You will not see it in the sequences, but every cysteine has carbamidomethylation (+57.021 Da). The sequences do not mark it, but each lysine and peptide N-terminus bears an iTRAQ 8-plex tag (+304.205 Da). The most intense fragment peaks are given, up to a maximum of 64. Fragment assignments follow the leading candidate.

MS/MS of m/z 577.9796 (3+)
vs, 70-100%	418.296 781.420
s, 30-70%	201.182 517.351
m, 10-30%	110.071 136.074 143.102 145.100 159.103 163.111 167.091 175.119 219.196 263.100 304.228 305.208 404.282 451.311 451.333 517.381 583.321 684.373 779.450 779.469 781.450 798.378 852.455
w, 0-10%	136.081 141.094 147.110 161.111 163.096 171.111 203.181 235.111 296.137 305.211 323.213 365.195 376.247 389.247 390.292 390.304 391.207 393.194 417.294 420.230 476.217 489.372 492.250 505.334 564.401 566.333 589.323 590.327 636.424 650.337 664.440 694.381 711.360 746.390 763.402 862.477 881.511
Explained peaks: immonium H = 110.071; y1 = 175.119; whole tag = 305.211; y3 = 389.247; a1 = 390.304; b1 = 418.296; a2 = 489.372; b2 = 517.351; y5 = 583.321; a3 = 636.424; b3 = 664.440; y6 = 684.373; y7-H2O = 763.402; b4 = 779.469; y7 = 781.420; y8 = 852.455; b5-H2O = 862.477
ID: IVFDTAPTGHTLR (confidence 99%)
Chemical formula: C71[13C]7H126N21[15N]O22 | Intensity explained: 45% | Residues whose order the peaks leave open: G9-H10, T11-L12

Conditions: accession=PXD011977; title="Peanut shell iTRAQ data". The sample comes from Arachis hypogaea. Conditions of this sample: run type: fraction series; material: shell; extract: high-pH reversed-phase peptide fraction; itraq channels: mixed treatment conditions. Protein digestion was performed with trypsin. The measurements were made on TripleTOF 5600.